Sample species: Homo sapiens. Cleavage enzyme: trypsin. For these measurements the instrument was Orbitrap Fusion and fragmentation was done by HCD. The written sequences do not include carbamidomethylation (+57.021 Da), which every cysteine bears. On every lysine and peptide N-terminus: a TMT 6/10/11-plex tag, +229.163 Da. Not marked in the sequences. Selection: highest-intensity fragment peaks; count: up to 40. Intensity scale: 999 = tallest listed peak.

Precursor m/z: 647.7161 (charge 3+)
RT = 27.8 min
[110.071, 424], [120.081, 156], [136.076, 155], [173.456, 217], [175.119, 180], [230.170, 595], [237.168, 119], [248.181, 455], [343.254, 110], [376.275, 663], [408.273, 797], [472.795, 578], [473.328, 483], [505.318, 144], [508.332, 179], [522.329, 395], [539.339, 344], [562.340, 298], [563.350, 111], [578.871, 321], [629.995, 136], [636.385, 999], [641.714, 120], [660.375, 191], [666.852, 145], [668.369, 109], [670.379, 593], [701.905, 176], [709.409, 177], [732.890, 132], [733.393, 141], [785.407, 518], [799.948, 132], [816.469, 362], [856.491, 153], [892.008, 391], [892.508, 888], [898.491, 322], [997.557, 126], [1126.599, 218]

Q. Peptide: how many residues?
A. A total of 10 residues.

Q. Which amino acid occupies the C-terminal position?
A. That is lysine (K).

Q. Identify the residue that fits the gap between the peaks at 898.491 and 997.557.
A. Spacing 99.066 -> valine (V), residue mass 99.068.

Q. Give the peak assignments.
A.
  136.076 imm. Y
  230.170 whole tag
  343.254 b1+
  376.275 y1+
  408.273 b3++
  472.795 b4++
  522.329 b5++
  539.339 y2+
  578.871 b6++
  636.385 b7++
  641.714 precursor-H2O+++
  670.379 y3+
  701.905 b8++
  785.407 y4+
  799.948 y9++
  898.491 y5+
  997.557 y6+
  1126.599 y7+

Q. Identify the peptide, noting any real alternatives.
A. LKDEVLDMYK
Posterior probability: 0.99

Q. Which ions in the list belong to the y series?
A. y1, y2, y3, y4, y5, y6, y7 and y9.

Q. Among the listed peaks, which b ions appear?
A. b1, b3, b4, b5, b6, b7 and b8.

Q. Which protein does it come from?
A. Androglobin (ADGB, Q8N7X0), residues 1594 to 1603.

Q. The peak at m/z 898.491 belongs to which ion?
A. m/z 898.491 corresponds to y5+, i.e. the last 5 residues (LDMYK), charge 1+.